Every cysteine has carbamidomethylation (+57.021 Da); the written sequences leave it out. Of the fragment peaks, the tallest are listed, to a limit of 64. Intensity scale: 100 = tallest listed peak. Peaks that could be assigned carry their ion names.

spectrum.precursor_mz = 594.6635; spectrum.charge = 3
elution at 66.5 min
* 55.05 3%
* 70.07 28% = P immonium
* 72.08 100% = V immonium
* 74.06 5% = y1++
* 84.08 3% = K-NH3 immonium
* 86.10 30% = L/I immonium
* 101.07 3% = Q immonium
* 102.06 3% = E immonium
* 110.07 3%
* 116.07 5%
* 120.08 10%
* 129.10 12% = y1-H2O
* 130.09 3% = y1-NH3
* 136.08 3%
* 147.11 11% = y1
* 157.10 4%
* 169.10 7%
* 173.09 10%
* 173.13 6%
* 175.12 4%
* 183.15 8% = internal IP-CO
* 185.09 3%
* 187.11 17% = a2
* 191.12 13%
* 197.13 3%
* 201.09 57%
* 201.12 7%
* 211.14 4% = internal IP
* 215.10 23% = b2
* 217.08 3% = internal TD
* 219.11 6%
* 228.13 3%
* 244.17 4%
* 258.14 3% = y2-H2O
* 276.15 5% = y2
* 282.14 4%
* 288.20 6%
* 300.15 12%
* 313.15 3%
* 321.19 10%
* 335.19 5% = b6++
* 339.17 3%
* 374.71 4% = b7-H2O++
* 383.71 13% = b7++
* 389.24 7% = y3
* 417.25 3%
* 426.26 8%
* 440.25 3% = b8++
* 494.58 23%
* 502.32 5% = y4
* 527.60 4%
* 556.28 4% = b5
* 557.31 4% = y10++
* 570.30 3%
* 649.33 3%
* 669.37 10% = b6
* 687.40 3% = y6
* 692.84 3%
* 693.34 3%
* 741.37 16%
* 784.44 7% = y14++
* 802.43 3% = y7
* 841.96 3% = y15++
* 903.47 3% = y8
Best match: VDGQRIPITDNAIIEK (prob. 0.99)
Mods: none | Elemental formula: C77H132N22O26 | Mass error: +0.2 ppm | Bonds covered: 12 of 15 | Source protein: Large subunit ribosomal protein L7e (CNAG_00656, J9VM66) | Organism: Cryptococcus neoformans | Neutral mass: 1780.969 Da | Order not shown by the fragments: G3-R5, N11-A12

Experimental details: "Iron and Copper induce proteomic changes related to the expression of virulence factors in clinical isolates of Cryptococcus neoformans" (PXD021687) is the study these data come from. The specimen is from Cryptococcus neoformans VNI. Sample conditions: strain: clinical isolate 2807 (VNI); material: cytoplasmic protein extract of yeast cells; medium: minimal medium. enzyme=trypsin. Recorded on Q Exactive HF.